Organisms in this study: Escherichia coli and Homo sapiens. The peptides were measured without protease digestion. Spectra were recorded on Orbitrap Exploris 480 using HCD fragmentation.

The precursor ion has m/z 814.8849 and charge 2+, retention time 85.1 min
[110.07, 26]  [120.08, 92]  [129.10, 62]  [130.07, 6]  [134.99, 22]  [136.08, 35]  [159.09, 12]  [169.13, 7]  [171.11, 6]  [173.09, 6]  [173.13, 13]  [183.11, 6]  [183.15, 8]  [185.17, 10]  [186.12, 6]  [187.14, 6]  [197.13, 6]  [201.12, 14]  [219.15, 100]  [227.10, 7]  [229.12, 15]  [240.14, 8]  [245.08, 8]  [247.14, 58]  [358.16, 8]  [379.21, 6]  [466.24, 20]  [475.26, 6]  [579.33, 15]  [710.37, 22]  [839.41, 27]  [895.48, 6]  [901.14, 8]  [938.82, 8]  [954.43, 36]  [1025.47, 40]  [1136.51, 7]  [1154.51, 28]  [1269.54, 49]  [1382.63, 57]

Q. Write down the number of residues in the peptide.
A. Number of residues: 14.

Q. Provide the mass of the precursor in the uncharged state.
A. From (m/z − 1.00728) × 2 we get 1627.755 Da.

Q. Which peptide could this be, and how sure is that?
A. FVLDEADEMLSRGF
Estimated confidence: 0.99
Other candidates: nothing close

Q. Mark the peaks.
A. a2 at 219.15 | imm(F) at 120.08 | b2 at 247.14 | y12 at 1382.63 | y11 at 1269.54 | y9 at 1025.47 | y8 at 954.43 | y10 at 1154.51 | y7 at 839.41 | y6 at 710.37 | y4 at 466.24 | internal-LD at 229.12 | y5 at 579.33 | internal-LS at 201.12 | internal-LS-CO at 173.13 | internal-LDE at 358.16 | internal-DE at 245.08 | y10-H2O at 1136.51 | y3 at 379.21 | internal-LS-H2O at 183.11 | b4 at 475.26

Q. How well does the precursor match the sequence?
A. Since the calculated m/z is 814.8849, the error works out to 0.0 ppm.

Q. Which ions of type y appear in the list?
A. y3, y4, y5, y6, y7, y8, y9, y10, y11 and y12.

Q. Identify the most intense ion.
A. m/z 219.15 = a2; the first 2 residues (FV), charge 1+, minus CO.

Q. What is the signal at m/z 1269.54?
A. m/z 1269.54 = y11; the last 11 residues (DEADEMLSRGF), charge 1+.